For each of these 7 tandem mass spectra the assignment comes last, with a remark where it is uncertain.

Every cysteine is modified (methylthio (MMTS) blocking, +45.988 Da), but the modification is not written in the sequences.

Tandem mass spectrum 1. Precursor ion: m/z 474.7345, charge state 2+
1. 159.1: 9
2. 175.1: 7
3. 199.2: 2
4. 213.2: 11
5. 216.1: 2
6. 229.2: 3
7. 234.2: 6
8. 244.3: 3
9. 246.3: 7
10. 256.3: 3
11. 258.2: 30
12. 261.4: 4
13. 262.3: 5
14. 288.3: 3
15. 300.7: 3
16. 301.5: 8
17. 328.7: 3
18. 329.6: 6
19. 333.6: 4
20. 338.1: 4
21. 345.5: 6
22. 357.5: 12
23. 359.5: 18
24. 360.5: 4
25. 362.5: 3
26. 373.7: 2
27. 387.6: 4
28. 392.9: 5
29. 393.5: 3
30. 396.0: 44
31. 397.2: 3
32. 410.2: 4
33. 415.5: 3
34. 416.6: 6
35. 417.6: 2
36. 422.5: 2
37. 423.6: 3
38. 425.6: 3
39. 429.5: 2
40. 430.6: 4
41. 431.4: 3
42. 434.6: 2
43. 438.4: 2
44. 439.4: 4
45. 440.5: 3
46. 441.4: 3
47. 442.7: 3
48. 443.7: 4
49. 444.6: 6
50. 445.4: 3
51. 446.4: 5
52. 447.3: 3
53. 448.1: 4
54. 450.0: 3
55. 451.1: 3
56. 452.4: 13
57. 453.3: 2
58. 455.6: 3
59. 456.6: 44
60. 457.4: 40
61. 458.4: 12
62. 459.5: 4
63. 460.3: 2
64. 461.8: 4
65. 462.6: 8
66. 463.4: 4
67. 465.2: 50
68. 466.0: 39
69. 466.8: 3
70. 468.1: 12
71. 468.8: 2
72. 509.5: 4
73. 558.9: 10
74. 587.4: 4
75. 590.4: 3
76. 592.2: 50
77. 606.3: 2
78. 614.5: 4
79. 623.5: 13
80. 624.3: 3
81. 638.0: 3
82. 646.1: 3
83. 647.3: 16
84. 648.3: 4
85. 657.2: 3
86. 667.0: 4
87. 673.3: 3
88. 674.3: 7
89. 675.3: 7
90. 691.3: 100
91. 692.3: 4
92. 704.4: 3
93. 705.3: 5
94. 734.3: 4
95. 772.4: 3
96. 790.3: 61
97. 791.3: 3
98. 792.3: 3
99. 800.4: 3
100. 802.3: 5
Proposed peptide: SAVVDDSQK
Probability correct: 90%
Intensity explained: 35%
Backbone bonds with an ion: 5 of 8
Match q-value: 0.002
Measured neutral mass: 947.454 Da
What each peak is:
691.3 y6
790.3 y7
592.2 y5
396.0 y7^2
258.2 b3
159.1 b2
802.3 b8
587.4 b6
692.3 y6 M+1
791.3 y7 M+1

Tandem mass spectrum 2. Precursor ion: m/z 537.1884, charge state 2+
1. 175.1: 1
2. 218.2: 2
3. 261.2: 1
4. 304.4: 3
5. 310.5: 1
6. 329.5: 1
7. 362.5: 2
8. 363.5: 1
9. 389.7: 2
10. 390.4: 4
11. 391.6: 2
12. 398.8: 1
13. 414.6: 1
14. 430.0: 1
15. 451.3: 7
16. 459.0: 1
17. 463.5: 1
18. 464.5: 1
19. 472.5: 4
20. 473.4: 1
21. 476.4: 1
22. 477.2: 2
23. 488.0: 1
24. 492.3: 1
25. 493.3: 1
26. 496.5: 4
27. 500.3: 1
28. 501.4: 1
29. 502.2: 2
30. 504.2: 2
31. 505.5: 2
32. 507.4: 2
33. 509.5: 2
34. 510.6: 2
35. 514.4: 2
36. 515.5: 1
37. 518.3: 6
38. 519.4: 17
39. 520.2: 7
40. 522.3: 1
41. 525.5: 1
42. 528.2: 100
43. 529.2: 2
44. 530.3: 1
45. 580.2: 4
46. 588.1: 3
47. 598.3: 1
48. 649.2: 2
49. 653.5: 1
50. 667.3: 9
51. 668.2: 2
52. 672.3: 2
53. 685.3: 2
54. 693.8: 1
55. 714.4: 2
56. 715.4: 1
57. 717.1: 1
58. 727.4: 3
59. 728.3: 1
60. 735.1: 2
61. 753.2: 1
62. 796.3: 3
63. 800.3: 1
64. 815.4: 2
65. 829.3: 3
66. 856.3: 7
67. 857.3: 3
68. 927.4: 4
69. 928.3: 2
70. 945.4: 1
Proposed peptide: QCESEM(+15.99)ER
Probability correct: 98%
Intensity explained: 49%
Backbone bonds with an ion: 4 of 7
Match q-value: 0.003
Measured neutral mass: 1072.362 Da
What each peak is:
528.2 precursor-18^2
667.3 y5
451.3 y3
927.4 y7-18
580.2 y4
796.3 y6
477.2 b4-17
668.2 y5 M+1

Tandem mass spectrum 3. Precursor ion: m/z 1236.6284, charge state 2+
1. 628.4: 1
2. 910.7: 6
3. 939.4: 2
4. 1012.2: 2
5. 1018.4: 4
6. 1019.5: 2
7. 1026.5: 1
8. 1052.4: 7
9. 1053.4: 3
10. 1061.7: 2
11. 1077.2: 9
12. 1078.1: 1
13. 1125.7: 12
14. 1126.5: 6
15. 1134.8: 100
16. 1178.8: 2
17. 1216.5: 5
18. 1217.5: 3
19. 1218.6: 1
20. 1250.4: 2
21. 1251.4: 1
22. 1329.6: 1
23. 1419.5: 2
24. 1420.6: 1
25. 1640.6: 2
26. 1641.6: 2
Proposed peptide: no peptide assigned
Measured neutral mass: 2471.242 Da

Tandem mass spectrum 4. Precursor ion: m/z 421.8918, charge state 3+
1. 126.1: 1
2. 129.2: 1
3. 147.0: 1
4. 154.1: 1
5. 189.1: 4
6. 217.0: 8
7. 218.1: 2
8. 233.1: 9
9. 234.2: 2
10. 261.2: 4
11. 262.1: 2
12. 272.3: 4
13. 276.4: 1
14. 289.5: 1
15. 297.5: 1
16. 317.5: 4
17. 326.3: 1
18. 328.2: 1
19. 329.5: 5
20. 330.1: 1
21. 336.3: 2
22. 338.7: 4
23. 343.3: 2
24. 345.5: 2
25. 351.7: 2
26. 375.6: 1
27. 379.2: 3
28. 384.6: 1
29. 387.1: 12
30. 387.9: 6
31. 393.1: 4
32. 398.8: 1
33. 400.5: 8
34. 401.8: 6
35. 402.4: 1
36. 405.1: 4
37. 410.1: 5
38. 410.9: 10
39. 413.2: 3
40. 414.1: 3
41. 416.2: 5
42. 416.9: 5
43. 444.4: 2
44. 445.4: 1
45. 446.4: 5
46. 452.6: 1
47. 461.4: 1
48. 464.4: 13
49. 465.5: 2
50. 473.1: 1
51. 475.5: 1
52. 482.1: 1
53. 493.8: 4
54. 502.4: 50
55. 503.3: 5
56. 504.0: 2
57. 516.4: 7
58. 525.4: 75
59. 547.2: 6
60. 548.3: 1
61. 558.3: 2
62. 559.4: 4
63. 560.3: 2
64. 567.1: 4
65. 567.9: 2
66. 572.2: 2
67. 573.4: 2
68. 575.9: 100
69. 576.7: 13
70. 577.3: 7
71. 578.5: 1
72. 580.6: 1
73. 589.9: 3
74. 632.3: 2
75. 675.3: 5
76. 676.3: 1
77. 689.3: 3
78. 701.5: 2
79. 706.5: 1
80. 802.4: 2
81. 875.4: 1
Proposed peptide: IFKDQGEALDK
Probability correct: 95%
Intensity explained: 36%
Backbone bonds with an ion: 5 of 10
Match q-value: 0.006
Measured neutral mass: 1262.654 Da
What each peak is:
575.9 y10^2
502.4 y9^2
233.1 a2
446.4 y4
559.4 b10^2
261.2 b2
689.3 b6

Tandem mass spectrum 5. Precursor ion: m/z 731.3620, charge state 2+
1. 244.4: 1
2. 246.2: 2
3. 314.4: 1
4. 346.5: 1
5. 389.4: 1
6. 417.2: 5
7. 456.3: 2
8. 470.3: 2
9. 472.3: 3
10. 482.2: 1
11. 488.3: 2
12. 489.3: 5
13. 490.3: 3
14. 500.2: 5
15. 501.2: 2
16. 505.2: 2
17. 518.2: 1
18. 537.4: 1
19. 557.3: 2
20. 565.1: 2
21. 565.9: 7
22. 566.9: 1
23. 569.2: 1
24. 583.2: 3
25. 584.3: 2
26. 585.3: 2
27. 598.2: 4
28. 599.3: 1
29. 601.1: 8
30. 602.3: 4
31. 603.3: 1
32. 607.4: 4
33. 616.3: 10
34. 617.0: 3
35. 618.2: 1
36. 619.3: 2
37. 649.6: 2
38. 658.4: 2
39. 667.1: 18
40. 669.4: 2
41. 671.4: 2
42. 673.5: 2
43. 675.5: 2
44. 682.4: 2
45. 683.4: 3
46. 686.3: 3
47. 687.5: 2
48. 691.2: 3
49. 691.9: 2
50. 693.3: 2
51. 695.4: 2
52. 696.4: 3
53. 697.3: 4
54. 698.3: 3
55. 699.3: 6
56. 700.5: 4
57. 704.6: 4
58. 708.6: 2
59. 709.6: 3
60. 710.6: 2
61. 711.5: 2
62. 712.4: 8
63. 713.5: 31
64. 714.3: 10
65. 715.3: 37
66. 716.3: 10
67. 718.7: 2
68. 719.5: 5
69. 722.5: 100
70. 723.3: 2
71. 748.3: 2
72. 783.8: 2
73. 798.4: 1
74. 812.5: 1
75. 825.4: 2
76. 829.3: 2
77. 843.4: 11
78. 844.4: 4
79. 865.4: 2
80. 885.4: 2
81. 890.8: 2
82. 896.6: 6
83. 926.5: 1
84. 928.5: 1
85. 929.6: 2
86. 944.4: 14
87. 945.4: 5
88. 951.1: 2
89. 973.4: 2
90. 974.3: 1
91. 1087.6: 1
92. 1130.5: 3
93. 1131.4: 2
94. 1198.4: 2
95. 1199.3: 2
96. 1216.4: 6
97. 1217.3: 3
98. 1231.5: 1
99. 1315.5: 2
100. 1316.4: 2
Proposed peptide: ETTWTKPEGGEVK
Probability correct: 99%
Intensity explained: 51%
Backbone bonds with an ion: 8 of 12
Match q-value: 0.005
Measured neutral mass: 1460.709 Da
What each peak is:
722.5 precursor-18^2
715.3 y7
667.1 y12^2
944.4 y9
843.4 y8
616.3 y11^2
716.3 y7 M+1
601.1 b5-18 or y6-17
1216.4 b11
489.3 y5
500.2 b4-18
697.3 y7-18
1130.5 y10
1217.3 b11 M+1
246.2 y2
619.3 b5
1198.4 b11-18
1131.4 y10 M+1
501.2 b4-18 M+1

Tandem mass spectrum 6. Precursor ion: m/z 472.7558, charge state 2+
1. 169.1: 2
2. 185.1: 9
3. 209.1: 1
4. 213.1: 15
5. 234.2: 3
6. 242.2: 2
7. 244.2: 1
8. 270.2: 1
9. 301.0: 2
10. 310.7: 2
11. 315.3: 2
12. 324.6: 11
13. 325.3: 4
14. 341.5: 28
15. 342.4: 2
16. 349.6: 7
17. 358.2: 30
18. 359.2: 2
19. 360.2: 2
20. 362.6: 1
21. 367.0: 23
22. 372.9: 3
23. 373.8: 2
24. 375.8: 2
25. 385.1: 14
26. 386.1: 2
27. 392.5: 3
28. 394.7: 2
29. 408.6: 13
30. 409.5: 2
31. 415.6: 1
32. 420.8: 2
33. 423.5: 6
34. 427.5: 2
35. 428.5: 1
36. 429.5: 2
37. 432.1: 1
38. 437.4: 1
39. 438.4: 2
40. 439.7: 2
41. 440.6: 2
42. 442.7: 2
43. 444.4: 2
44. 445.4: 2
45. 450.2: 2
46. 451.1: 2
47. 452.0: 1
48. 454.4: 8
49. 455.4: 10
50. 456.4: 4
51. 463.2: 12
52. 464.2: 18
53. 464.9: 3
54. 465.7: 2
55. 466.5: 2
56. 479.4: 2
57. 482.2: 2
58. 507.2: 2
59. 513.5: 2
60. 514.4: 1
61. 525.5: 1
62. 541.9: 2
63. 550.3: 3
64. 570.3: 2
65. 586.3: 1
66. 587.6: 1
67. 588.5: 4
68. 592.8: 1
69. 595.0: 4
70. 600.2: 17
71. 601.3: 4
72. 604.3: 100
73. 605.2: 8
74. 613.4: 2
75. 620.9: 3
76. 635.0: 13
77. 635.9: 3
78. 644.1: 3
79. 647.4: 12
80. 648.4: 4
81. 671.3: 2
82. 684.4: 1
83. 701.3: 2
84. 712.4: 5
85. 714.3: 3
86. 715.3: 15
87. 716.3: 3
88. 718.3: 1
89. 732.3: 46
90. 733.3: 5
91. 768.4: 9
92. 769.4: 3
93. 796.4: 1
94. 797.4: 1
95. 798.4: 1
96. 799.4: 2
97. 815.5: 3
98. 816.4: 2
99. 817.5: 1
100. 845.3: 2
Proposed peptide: VLQPDGTSK
Probability correct: 95%
Intensity explained: 39%
Backbone bonds with an ion: 4 of 8
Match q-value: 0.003
Measured neutral mass: 943.497 Da
What each peak is:
604.3 y6
732.3 y7
367.0 y7^2
213.1 b2
715.3 y7-17
185.1 a2
605.2 y6 M+1
733.3 y7 M+1
714.3 y7-18
234.2 y2
716.3 y7-17 M+1
845.3 y8

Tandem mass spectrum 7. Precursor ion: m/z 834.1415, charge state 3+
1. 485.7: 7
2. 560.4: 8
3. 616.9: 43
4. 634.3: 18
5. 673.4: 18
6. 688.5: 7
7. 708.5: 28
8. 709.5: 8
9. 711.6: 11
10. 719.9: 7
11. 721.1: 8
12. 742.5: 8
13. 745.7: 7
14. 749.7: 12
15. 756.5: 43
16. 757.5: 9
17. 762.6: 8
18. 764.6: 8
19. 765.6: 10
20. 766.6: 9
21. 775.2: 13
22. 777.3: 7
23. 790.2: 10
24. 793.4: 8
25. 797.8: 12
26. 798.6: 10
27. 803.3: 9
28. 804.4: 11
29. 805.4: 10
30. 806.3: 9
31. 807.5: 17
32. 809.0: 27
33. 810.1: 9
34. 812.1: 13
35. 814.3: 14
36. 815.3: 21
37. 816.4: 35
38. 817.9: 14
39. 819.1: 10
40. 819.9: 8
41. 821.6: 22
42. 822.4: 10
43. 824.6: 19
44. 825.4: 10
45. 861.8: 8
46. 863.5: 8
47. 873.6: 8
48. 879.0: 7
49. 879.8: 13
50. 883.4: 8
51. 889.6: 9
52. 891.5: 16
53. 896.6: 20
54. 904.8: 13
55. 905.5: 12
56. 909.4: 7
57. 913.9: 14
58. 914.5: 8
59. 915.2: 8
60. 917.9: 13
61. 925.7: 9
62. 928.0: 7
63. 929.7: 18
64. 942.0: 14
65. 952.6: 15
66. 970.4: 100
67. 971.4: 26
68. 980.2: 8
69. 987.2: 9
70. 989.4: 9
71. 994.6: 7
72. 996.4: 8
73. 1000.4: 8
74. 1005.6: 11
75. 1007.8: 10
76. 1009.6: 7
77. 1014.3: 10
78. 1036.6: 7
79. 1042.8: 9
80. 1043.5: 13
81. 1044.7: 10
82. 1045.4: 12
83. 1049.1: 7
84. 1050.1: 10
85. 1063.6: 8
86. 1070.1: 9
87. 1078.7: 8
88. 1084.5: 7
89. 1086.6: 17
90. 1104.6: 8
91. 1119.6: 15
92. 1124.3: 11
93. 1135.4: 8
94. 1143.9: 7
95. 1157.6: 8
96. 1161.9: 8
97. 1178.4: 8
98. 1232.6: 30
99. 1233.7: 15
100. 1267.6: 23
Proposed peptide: unassigned
Measured neutral mass: 2499.403 Da

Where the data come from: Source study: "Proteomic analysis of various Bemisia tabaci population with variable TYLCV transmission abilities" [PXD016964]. In terms of species, the sample is from Bemisia tabaci. Whole-body proteomes of nine laboratory-reared whitefly populations from two cryptic species (MEAM1 and MED) differing in their ability to transmit Tomato yellow leaf curl virus were compared. The aim was to find insect and bacterial symbiont proteins associated with efficient virus transmission, with three biological and three technical replicates per population. Sample details: material: whole adult insects; medium: cotton seedlings. Enzyme used for proteolysis: trypsin. Mass spectrometer used: LTQ Orbitrap Velos. Fragment masses are of low resolution, good to about 0.5 m/z.